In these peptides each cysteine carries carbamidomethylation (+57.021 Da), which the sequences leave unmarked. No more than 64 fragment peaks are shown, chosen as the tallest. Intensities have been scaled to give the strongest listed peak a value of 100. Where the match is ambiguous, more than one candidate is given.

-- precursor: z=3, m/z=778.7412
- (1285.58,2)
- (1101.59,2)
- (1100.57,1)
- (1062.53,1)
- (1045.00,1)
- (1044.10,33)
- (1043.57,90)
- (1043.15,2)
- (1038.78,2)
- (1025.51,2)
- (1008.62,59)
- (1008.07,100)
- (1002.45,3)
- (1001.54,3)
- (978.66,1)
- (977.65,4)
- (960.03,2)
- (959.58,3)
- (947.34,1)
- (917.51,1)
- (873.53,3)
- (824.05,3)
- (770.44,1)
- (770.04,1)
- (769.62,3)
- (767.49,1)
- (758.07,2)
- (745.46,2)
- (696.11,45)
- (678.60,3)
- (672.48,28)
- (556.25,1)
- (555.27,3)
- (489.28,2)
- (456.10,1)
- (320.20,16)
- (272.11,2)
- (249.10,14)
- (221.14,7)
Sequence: TFAPGDVLIEEGKPSDAALYIK
Match probability: 0.90
PTMs: none; Molecular formula: C107H168N24O34; Precursor mass error: -5.9 ppm; Explained intensity: 69%; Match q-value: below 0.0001; From protein: cGMP-dependent protein kinase (AB1Y20_012674, A0AB34ILH4); Residues: 125-146; Taxon: Prymnesium parvum; Stretches of unproven order: T1-F2, P4-D6, L8-K13, P14-D16, A17-K22
Annotated peaks:
a2	221.14
b2	249.10
b3	320.20
y19^3+	672.48
y6	678.60
y20^3+	696.11
y15^2+	824.05
y16^2+	873.53
y9	977.65
y9 isotope	978.66
y19^2+	1008.07
b10 or y20^2+	1043.57

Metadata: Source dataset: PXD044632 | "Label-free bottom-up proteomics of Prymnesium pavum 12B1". Organism: Prymnesium parvum. enzyme=trypsin. The fragmentation method was CID, and the measurements were made on Orbitrap Fusion. Fragment m/z values are accurate only to about 0.5.